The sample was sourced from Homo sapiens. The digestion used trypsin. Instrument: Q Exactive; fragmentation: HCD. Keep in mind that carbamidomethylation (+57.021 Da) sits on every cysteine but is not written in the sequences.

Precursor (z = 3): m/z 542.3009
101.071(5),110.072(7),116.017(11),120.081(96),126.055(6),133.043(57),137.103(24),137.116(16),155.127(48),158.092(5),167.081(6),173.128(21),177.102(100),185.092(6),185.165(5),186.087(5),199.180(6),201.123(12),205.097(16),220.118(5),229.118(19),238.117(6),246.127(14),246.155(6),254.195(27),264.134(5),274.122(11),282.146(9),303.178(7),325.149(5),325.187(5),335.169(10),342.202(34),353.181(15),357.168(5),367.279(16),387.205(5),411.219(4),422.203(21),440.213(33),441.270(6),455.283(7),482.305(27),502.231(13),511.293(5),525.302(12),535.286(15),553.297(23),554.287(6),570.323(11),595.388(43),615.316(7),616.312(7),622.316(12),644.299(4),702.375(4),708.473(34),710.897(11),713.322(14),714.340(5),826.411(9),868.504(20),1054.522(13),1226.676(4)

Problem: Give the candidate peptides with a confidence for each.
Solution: GFPPSASLCLLDLVK[Label:13C(6)15N(2)]
Chance of being right: 99%

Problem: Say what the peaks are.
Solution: imm. F 120.081 | imm. C(cam) 133.043 | y1-H2O 137.116 | y1 155.127 | int(PS-H2O) 167.081 | int(SL-CO) 173.128 | a2 177.102 | int(PS) 185.092 | int(SL) 201.123 | b2 205.097 | int(LD) 229.118 | int(LC-CO) 246.127 | y2 254.195 | int(PPS-H2O) 264.134 | int(LC) 274.122 | int(PPS) 282.146 | int(LLD) 342.202 | int(PPSA) 353.181 | y3 367.279 | int(LCL) 387.205 | int(PPSAS) 440.213 | int(LDLV) 441.270 | int(LLDL) 455.283 | y4 482.305 | int(CLLD) 502.231 | int(PPSASL) 553.297 | y5 595.388 | a7 616.312 | b7 644.299 | y6 708.473 | y13++ 710.897 | y7 868.504

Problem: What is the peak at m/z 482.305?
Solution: m/z 482.305 corresponds to y4, i.e. the last 4 residues (DLVK), charge 1+.

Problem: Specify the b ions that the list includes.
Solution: b2 and b7.